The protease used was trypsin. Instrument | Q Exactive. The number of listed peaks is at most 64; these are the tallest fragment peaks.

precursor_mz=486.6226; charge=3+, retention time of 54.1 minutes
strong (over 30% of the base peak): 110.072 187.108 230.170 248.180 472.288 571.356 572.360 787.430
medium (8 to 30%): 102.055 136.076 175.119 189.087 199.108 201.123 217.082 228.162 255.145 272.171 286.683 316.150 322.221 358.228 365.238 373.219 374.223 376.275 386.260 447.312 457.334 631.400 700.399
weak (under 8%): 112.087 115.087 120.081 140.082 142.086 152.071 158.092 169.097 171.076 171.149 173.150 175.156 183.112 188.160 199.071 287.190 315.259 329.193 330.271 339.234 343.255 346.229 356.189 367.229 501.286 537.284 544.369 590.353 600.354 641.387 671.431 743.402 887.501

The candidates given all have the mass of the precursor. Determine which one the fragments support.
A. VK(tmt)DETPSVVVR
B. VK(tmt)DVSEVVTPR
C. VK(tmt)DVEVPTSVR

Result: B, VK(tmt)DVSEVVTPR. Tally of matched b and y ions: 4 for A, 12 for B and 6 for C.

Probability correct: 99%
Assignments: imm. E 102.055, imm. R-NH3 112.087, y1-NH3 158.092, y1 175.119, intact tag 230.170, y2-NH3 255.145, y2 272.171, b3^2 286.683, int(VSE) 316.150, y3-NH3 356.189, y3 373.219, b2 457.334, y4 472.288, a3 544.369, y5 571.356, b3 572.360, b4 671.431, y6 700.399, y7 787.430, b6 887.501